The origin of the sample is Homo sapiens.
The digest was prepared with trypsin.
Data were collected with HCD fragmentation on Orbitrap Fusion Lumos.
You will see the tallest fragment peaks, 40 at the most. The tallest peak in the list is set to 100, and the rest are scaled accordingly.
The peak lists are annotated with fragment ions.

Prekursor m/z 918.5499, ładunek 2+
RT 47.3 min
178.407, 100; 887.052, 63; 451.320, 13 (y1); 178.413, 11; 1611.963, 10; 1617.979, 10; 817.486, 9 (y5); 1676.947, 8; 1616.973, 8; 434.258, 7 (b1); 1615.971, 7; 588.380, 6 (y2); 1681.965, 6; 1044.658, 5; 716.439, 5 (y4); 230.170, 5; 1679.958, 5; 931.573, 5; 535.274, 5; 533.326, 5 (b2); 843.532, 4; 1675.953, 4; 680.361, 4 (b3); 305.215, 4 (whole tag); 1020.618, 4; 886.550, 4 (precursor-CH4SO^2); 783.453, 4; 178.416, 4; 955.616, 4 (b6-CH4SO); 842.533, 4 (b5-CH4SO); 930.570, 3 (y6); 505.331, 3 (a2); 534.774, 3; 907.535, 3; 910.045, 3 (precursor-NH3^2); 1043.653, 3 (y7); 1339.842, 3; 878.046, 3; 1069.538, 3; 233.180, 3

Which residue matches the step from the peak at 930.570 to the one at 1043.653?
With a residue mass of 113.084, leucine or isoleucine (L/I) matches the gap of 113.083.

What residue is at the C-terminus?
That is lysine (K).

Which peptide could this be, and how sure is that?
[TMTpro]-EVM[Oxidation]ILITGAHK[TMTpro]
Probability: 0.99

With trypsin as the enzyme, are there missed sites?
No missed sites.

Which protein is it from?
Glucosamine-6-phosphate deaminase 1 (GNPDA1, P46926), residues 198 to 208 (shared; other genes: 1).